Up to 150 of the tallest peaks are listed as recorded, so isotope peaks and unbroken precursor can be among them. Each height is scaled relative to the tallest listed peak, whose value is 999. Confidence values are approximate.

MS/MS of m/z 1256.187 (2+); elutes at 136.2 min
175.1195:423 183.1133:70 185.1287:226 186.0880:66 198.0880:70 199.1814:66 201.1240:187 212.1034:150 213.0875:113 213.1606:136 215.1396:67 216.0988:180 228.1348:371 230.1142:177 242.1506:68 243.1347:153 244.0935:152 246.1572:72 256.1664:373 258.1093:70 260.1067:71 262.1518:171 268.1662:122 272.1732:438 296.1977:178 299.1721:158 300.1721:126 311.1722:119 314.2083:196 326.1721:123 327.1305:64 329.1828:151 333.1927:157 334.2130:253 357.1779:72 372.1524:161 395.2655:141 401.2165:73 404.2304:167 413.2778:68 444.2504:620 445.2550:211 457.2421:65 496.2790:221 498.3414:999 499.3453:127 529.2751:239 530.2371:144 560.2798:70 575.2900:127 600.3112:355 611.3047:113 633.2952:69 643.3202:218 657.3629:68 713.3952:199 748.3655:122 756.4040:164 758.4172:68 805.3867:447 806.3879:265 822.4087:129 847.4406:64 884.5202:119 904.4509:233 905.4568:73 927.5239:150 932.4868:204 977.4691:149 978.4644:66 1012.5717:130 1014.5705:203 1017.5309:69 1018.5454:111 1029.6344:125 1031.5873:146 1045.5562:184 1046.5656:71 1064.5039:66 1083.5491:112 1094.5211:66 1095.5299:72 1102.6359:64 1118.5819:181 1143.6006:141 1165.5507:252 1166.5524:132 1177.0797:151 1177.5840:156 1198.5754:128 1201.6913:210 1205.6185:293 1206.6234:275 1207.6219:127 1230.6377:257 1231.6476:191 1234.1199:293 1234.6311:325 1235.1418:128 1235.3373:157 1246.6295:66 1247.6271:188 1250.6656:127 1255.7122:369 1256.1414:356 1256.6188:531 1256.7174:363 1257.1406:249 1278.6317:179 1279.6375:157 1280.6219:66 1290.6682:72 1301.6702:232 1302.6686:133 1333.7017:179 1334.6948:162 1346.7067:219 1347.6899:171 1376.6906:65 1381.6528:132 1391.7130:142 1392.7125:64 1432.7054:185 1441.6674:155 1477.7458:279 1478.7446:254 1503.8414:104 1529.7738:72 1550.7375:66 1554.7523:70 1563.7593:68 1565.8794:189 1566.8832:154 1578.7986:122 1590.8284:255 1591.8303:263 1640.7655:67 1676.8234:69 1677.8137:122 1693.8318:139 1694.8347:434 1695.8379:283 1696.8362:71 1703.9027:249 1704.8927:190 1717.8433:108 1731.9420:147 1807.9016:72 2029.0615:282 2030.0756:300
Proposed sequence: ALAINPDILLMDEAFSALDPLIR
How sure: high, 90%
Mods: none
Formula: C114H187N27O34S
Calculated mass: 2510.3454 Da
Matched intensity: 21%
Cleavages seen: 12 of 22
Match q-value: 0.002
Neutral mass: 2510.359 Da
Ions assigned: 175.1195: y1 | 185.1287: b2 | 256.1664: b3 | 299.1721: int AIN | 326.1721: int PDI | 327.1305: int NPD | 498.3414: y4 | 499.3453: y4 M+1 | 884.5202: y8 | 1014.5705: y9-NH3 | 1031.5873: y9 | 1102.6359: y10 | 1346.7067: y12 | 1391.7130: b13-H2O | 1392.7125: b13-H2O M+1 | 1477.7458: y13 | 1478.7446: y13 M+1 | 1590.8284: y14 | 1591.8303: y14 M+1 | 1703.9027: y15 | 1704.8927: y15 M+1 | 2029.0615: y18 | 2030.0756: y18 M+1

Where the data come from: Digestion: trypsin. Peptides were fragmented with HCD and the spectra were recorded on Q Exactive HF.